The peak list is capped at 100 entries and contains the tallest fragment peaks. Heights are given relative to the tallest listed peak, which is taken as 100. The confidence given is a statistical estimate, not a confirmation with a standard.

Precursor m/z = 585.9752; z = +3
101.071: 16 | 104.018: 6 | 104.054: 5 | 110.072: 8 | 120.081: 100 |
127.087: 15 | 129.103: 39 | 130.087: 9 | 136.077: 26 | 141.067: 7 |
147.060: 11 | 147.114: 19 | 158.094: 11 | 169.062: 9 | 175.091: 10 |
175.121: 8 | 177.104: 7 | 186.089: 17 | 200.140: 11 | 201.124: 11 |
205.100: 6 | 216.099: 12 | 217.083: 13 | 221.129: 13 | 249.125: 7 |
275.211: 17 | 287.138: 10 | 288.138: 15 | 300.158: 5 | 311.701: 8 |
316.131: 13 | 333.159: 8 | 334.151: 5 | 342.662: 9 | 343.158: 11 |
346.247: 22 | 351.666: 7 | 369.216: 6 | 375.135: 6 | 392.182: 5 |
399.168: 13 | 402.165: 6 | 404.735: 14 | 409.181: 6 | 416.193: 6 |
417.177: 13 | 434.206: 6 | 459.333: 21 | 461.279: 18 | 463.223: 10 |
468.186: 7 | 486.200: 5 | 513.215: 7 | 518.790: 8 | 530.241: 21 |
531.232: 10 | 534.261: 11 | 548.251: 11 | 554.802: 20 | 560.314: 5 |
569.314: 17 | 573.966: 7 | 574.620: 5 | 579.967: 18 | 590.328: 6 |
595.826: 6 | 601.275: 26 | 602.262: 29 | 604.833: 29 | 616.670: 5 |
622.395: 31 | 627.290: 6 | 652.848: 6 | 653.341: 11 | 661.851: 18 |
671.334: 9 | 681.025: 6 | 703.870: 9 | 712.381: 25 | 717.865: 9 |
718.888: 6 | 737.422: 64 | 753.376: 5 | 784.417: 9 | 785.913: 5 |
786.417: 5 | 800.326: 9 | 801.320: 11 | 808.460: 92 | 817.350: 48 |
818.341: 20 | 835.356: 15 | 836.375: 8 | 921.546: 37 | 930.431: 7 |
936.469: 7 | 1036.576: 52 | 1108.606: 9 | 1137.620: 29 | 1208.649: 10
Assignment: QGFTNATDLADYLAKK - near certain
Modifications: none
Chemical formula: C78H122N20O26
Error: +11.3 ppm
Backbone bonds with an ion: 14 of 15
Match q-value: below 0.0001
Protein's organism: Acididesulfobacillus acetoxydans
Order taken from the database: Q1-G2
Explained peaks: a1 101.071, immonium F 120.081, y1-H2O 129.103, y1-NH3 130.087, immonium Y 136.077, y1 147.114, a2 158.094, b2-NH3 169.062, int. GF-CO 177.104, b2 186.089, int. AK 200.140, int. GF 205.100, int. TN 216.099, int. TD 217.083, int. FT-CO 221.129, int. FT 249.125, y2 275.211, int. TNA 287.138, int. DLA 300.158, y5 2+ 311.701, b3-NH3 316.131, b3 333.159, y3 346.247, y6 2+ 369.216, int. DYL 392.182, int. NATD 402.165, y7 2+ 404.735, b4-H2O 416.193, b4-NH3 417.177, b4 434.206, y4 459.333, y8 2+ 461.279, int. LADY 463.223, y9 2+ 518.790, b5-H2O 530.241, b5 548.251, y10-H2O 2+ 560.314, y10 2+ 569.314, parent-H2O 3+ 579.967, y11-H2O 2+ 595.826, b6-H2O 601.275, b6-NH3 602.262, y11 2+ 604.833, y5 622.395, y12-H2O 2+ 652.848, y12-NH3 2+ 653.341, y12 2+ 661.851, y13-NH3 2+ 703.870, y13 2+ 712.381, y6 737.422, y14 2+ 785.913, y14 2+ iso1 786.417, y7 808.460, b8-H2O 817.350, b8-NH3 818.341, b8 835.356, y8 921.546, b9-H2O 930.431, y9 1036.576, y10 1137.620, y11 1208.649

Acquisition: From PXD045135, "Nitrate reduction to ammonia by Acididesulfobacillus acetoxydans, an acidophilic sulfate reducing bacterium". The analysed material came from Acididesulfobacillus acetoxydans. Proteolytic enzyme: trypsin. Acquisition details: instrument Orbitrap Exploris 480, fragmentation HCD.